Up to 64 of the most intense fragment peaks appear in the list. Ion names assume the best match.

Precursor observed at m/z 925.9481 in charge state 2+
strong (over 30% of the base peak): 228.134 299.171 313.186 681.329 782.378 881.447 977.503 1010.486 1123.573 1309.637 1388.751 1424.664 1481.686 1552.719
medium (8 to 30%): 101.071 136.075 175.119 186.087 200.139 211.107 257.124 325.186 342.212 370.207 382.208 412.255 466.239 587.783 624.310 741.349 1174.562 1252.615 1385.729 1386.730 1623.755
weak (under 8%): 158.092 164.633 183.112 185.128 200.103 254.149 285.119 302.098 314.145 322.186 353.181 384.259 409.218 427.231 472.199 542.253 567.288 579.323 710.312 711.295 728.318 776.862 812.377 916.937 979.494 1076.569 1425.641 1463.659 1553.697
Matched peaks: y1 +R at 175.119, y2 +F at 322.186, y3 +S at 409.218, y4 +G at 466.239, y5 +T at 567.288, y6 +G at 624.310, y7 +G at 681.329, y8 +T at 782.378, y9 +V at 881.447, y10 +E at 1010.486, y11 +L at 1123.573, y12 +E at 1252.615, y13 +G at 1309.637, y14 +N(+0.98) at 1424.664, y15 +G at 1481.686, y15^2 at 741.349, y16 +A at 1552.719, y16^2 at 776.862, y17 +A at 1623.755, y17^2 at 812.377, b2 +LN at 228.134, b3 +A at 299.171, b4 +A at 370.207, b5 +G at 427.231, b6 +N(+0.98) at 542.253, b8 +GE at 728.318, y1-NH3 at 158.092, b2-NH3 at 211.107, b4-NH3 at 353.181, b8-H2O at 710.312, b8-NH3 at 711.295, b16-NH3 at 1425.641, a2 at 200.139, a4 at 342.212, prec-H2O^2 at 916.937, int(NA) at 186.087, int(AAG) at 200.103, int(NAA) at 257.124, int(N(+0.98)GE) at 302.098, int(NAAG) at 314.145
Candidate: LNAAGN(+0.98)GELEVTGGTGSFR (confident)
Formula: C77H123N23O30; Theoretical neutral mass: 1849.8806 Da; Precursor mass error: +0.6 ppm; Intensity explained: 72%; Bond coverage: 17 of 18; Observed mass: 1849.882 Da

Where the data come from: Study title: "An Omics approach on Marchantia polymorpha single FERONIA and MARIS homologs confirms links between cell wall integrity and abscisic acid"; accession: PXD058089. The sample comes from Marchantia polymorpha. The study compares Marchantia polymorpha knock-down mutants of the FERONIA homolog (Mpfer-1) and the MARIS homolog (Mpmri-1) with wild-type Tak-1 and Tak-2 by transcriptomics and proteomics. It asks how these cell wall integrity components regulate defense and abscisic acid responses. Conditions of this sample: run type: fraction series; material: thallus with rhizoids; pooled conditions: Tak-1, Tak-2, Mpfer-1, Mpmri-1; extract: strong cation exchange fractionation; fraction: SCX fraction 5. Protease used: trypsin. Instrument = Q Exactive Plus; fragmentation = HCD.